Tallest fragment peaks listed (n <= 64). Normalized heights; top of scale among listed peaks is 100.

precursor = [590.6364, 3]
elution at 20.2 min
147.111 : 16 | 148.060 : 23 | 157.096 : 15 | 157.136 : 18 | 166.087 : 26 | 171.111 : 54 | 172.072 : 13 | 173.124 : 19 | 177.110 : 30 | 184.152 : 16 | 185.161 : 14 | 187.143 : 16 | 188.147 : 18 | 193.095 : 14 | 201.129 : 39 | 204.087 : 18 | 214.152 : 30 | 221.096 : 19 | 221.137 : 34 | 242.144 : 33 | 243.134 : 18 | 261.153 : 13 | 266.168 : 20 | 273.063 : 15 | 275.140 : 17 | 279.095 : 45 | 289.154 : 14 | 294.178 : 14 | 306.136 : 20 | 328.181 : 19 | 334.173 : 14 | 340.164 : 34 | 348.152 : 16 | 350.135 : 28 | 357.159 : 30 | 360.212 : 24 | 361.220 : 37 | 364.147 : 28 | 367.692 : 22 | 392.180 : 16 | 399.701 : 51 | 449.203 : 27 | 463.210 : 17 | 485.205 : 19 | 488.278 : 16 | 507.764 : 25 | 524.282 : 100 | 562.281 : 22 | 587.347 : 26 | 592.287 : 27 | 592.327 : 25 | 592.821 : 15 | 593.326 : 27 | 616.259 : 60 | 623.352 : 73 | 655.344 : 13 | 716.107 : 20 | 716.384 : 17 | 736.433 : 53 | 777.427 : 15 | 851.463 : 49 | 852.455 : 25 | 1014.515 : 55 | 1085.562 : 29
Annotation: 147.11 (y1), 173.12 (a2), 201.13 (b2), 261.15 (y2), 294.18 (y5 2+), 348.15 (b6-H2O 2+), 357.16 (b6 2+), 360.21 (y3), 485.21 (b4), 488.28 (y4), 587.35 (y5), 592.29 (b10 2+), 616.26 (b5), 716.38 (y6)
Putative peptide: TVHM(ox)MPIEVEVQVNK (confidence 80%); or TVHMM(ox)PIEVEVQVNK (confidence 15%)
Observed mass: 1768.887 Da

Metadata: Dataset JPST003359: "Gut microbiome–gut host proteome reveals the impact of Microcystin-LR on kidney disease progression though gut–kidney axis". The proteins underwent trypsin digestion.